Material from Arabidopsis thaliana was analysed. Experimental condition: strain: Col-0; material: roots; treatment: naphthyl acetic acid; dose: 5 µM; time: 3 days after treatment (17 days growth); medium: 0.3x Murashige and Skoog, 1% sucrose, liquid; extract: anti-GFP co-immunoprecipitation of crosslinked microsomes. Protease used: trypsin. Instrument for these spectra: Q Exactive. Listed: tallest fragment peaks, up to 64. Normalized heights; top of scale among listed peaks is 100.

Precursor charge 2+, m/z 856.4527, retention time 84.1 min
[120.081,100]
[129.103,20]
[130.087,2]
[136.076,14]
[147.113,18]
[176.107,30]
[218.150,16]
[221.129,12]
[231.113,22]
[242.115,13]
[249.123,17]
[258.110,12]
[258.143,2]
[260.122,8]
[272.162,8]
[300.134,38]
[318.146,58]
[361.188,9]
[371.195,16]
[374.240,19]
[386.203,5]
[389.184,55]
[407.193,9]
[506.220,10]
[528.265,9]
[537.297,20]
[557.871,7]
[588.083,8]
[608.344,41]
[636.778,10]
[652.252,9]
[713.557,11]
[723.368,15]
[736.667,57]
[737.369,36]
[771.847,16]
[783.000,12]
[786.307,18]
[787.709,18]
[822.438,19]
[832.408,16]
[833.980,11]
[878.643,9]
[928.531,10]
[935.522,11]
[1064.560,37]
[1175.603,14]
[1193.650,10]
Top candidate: FTSAIQEIVDAYGVAK
How sure: confident, 99%
Lower-ranked matches: none in contention
PTMs: none; Molecular formula: C78H122N18O25; Calculated mass: 1710.8829 Da; Precursor mass error: +4.7 ppm; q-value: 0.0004
Annotation: 120.081 immonium F; 318.146 b3-18; 389.184 b4-18; 608.344 y6; 1064.560 y10; 231.113 b2-18; 129.103 y1-18; 374.240 y4; 822.438 y8; 147.113 y1; 249.123 b2; 218.150 y2; 371.195 internal IQE; 723.368 y7; 1175.603 b11; 136.076 immonium Y; 242.115 internal TSA-18; 258.110 internal QE; 221.129 a2; 935.522 y9; 407.193 b4; 260.122 internal TSA; 272.162 internal SAI; 130.087 y1-17